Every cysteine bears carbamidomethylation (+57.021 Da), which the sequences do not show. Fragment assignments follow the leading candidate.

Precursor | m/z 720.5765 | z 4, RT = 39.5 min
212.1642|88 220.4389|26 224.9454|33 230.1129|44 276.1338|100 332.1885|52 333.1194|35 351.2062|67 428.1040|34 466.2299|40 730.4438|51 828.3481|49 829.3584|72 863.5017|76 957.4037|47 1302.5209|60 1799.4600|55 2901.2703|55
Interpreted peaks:
m/z 351.21: y3
m/z 466.23: y4
m/z 828.35: y7
m/z 957.40: y8
m/z 1302.52: y11
m/z 276.13: b2
m/z 230.11: int(SAA)
Call: FQMSNVQTWLSAALTDEETCTDGFK, very likely, 90%
PTMs: only the fixed ones | Molecular formula: C124H187N31O44S2 | Calculated mass: 2878.2790 Da | Neutral mass: 2878.277 Da

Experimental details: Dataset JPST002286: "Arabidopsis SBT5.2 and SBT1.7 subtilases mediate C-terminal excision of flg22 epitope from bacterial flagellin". The sample: organism: Arabidopsis thaliana; strain: Columbia; material: native 2D gel piece of submerged culture medium; genotype: wild type; medium: B5 liquid medium with 1% sucrose; extract: in-gel Lys-C/trypsin digest. Proteins were proteolysed with trypsin. Fragment spectra were generated by HCD and measured on Q Exactive.